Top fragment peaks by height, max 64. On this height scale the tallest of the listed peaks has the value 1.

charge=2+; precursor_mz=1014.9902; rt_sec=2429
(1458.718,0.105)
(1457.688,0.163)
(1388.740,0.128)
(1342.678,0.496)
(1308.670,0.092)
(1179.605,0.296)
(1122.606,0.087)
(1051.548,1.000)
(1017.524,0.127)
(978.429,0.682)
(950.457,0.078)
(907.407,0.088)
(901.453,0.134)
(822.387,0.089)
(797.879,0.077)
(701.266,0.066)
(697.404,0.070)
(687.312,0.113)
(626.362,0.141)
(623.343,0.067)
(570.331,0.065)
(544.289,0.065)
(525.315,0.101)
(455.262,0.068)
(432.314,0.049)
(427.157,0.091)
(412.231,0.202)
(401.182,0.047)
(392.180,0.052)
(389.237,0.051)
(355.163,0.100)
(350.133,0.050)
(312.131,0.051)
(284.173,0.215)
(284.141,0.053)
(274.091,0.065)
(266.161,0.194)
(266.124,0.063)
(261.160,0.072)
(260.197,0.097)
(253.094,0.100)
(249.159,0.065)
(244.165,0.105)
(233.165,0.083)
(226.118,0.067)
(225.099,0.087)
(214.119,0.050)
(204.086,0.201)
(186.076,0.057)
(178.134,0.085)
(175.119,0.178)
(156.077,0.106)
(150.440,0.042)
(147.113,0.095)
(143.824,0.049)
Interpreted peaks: 147.113 y1+; 284.173 y2+; 412.231 y4+; 525.315 y5+; 626.362 y6+; 697.404 y7+; 1051.548 y10+; 1122.606 y11+; 1179.605 y12+; 1342.678 y13+; 1457.688 y14+; 797.879 y15++; 261.160 b2+; 687.312 b6+; 907.407 b8+; 978.429 b9+; 266.161 y2-H2O+; 233.165 a2+; 225.099 SH internal; 226.118 PQ internal; 253.094 HD internal; 266.124 GAH internal; 312.131 SSH internal; 355.163 PQE internal; 427.157 SSHD internal
Potential peptides:
#1 LFSSHDYGAPQEATLGAHK, 99%
Modified residues: none; Matched intensity: 66%; Precursor neutral mass: 2027.966 Da

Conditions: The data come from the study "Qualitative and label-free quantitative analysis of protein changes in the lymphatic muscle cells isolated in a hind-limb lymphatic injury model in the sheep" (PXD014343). The sample was obtained from Ovis aries. Experimental condition: material: primary lymphatic muscle cells (cultured); medium: DMEM high glucose with 10% fetal bovine serum; pooling: cells pooled from three sheep by leg of origin. The peptides result from digestion with trypsin. Recorded on Q Exactive.